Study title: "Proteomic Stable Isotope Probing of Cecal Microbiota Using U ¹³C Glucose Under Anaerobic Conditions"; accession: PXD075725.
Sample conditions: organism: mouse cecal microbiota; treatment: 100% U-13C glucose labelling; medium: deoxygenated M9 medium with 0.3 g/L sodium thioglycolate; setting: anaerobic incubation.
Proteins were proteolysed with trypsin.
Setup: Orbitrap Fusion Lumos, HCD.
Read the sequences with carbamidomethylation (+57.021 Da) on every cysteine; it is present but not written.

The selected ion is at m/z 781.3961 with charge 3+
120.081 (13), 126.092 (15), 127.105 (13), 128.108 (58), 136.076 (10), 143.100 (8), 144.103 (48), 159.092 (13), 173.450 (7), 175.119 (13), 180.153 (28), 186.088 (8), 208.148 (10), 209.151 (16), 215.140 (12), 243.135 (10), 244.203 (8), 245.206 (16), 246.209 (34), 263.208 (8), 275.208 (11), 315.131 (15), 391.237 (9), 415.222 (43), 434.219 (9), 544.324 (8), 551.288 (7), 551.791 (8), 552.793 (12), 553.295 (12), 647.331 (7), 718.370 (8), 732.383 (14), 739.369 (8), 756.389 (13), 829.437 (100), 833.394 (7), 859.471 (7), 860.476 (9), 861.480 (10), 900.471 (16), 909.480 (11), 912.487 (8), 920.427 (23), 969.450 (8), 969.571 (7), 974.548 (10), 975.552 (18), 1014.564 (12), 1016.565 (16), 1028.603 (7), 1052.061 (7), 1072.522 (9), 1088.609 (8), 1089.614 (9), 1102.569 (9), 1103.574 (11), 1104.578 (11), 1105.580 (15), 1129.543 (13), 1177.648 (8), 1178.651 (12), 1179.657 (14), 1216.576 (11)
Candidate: ANEINTIGVLTSGGDAPGMNAAIR
Conf.: firm
Not ruled out: nothing close
PTMs: none | Elemental formula: C97H164N30O35S | Calculated monoisotopic mass: 2341.1696 Da | Intensity explained: 30% | Observed mass: 2341.166 Da | Residues the ladder does not order: A1-N2, I4-I7, G8-V9, L10-T11, G14-D15, G18-M19, N20-I23
Peaks accounted for: y1 (175.119); b2 (186.088); b3 (315.131); y8++ (415.222); y5 (544.324); y7 (732.383); b7-NH3 (739.369); b7 (756.389); y8 (829.437); y9 (900.471); b9 (912.487); y11 (1072.522); y12 (1129.543); y13 (1216.576)